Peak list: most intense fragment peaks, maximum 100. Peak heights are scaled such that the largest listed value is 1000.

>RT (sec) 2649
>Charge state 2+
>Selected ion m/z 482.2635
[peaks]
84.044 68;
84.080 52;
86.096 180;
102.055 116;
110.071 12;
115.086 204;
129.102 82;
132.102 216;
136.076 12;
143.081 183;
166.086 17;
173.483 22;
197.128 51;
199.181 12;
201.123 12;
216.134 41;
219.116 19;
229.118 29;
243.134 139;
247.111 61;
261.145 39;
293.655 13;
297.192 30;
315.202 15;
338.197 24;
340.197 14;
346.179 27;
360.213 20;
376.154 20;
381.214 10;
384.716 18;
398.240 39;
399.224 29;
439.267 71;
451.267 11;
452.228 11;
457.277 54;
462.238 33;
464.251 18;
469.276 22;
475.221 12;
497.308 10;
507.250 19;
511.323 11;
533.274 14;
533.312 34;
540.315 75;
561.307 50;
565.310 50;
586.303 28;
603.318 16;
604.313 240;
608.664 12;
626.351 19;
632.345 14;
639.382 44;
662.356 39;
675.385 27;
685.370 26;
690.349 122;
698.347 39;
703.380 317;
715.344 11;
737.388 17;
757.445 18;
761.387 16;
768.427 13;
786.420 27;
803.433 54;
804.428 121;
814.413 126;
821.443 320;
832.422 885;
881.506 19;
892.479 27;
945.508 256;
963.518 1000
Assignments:
y1	132.102
y2	261.145
y3	360.213
y4	507.250
y7	821.443
y8	892.479
b2	143.081
b5	457.277
b6	604.313
b7	703.380
b8	832.422
y2-H2O	243.134
y7-CH4SO	757.445
y7-H2O	803.433
b4-H2O	340.197
b5-H2O	439.267
b6-CH4SO	540.315
b6-H2O	586.303
b6-H2O^2	293.655
b7-CH4SO	639.382
b7-H2O	685.370
b8-CH4SO	768.427
b8-H2O	814.413
a2	115.086
a7	675.385
a8	804.428
prec	963.518
internal VE-CO	201.123
internal SK	216.134
internal VM(ox)-CO	219.116
internal VE	229.118
internal VM(ox)	247.111
internal SKV-H2O	297.192
internal SKV	315.202
internal VM(ox)V	346.179
internal M(ox)VE	376.154
internal SKVM(ox)	462.238
internal VM(ox)VE	475.221
imm E-H2O	84.044
imm K-NH3	84.080
imm L/I	86.096
imm E	102.055
Possible identities:
1. AASKVM(ox)VEL - 0.99
Chemical formula: C41H74N10O14S; Theoretical neutral mass: 962.5107 Da; Mass error: +1.8 ppm; Explained intensity: 81%; Bond coverage: 6 of 8; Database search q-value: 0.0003; Order not shown by the fragments: S3-V5

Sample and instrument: The sample comes from Homo sapiens. Sample details: run type: fraction series; strain: SK-N-MC expressing HLA-A*02:01; material: cells; health: Ewing sarcoma; treatment: untreated; extract: HLA class I peptides (bb7.2 immunoprecipitation); fraction: 10. No digest: the peptides were measured without adding a protease. MS/MS acquired on Orbitrap Fusion.